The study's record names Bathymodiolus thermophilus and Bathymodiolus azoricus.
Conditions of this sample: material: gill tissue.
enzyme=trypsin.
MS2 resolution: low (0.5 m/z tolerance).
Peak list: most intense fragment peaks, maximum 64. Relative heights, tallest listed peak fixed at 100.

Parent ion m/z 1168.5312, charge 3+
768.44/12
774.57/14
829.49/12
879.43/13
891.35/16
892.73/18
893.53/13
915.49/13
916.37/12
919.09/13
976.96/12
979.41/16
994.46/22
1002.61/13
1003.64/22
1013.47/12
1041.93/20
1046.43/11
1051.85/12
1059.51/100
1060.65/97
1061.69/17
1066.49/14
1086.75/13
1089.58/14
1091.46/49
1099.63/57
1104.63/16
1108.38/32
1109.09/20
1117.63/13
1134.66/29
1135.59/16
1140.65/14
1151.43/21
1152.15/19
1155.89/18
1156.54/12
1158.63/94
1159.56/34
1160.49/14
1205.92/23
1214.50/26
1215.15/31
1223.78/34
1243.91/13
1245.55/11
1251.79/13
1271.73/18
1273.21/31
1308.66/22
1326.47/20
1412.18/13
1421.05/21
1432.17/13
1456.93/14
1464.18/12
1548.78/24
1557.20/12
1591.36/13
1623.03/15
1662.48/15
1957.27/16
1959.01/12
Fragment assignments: y9 (915.49), y10 (1002.61), y11 (1059.51), y12 (1158.63), y13 (1271.73), y20^2+ (979.41), b9 (891.35), b11 (1091.46), b16^2+ (774.57), b26^2+ (1251.79), y12-H2O (1140.65), b33-H2O^2+ (1591.36), y12 iso1 (1159.56)
Rank 1: SSDRN(+0.98)GSSVSLAGDVNGDGLDDLIVGSSYADSSTGK
Reliability: more likely than not
Other contenders: SSDRNGSSVSLAGDVN(+0.98)GDGLDDLIVGSSYADSSTGK (less likely)